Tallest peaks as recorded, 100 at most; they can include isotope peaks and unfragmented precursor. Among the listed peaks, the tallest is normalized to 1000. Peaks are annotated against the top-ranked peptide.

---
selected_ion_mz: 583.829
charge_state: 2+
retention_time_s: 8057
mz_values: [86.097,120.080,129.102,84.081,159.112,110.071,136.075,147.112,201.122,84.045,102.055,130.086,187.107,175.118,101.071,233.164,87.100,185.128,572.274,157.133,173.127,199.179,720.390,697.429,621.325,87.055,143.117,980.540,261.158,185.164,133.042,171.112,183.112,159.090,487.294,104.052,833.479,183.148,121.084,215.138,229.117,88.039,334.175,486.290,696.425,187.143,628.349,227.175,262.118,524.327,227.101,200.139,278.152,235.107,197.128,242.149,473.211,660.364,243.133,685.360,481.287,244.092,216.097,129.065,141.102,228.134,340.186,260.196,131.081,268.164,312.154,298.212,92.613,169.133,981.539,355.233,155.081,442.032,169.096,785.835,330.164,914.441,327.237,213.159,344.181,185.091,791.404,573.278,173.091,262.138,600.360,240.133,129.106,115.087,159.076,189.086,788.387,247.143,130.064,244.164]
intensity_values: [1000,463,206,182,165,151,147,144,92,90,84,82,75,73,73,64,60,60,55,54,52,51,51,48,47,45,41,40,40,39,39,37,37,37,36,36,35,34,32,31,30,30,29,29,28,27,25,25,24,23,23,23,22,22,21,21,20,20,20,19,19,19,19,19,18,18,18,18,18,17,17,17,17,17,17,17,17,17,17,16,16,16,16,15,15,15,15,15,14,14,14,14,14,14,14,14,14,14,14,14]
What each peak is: 86.097 is immonium L/I, 120.080 is immonium F, 129.102 is y1-H2O, 84.081 is immonium K-NH3, 159.112 is a2, 147.112 is y1, 201.122 is int VT, 84.045 is immonium E-H2O, 102.055 is immonium E, 130.086 is y1-NH3, 187.107 is b2, 233.164 is int FL-CO, 87.100 is immonium L/I isotope, 173.127 is int VT-CO, 720.390 is y6, 621.325 is y5, 980.540 is y8, 261.158 is int FL, 185.164 is int LV-CO, 183.112 is int VT-H2O, 104.052 is immonium M, 833.479 is y7, 121.084 is immonium F isotope, 215.138 is int EL-CO, 334.175 is b3, 278.152 is y2, 243.133 is int EL, 312.154 is int VTE-H2O, 981.539 is y8 isotope, 169.096 is b2-H2O, 330.164 is int VTE, 213.159 is int LV, 344.181 is int TEL, 247.143 is int VF
Potential peptides:
- SVFLVTELMK, confident
PTMs: none; Calculated mass: 1165.6417 Da; Share of listed intensity explained: 63%; Backbone bonds with an ion: 6 of 9; Neutral mass: 1165.643 Da; Order not shown by the fragments: S1-V2, T6-L8
Likely also present: LALGIPLPEIK [z=2] - 185.128 is b2, 260.196 is y2, 298.212 is b3, 355.233 is b4, 486.290 is y4, 696.425 is y6

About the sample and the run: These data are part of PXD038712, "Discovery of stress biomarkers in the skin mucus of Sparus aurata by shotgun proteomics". organism=Sparus aurata. Conditions of this sample: material: skin mucus; treatment: hypoxia. enzyme=trypsin. Run on Q Exactive.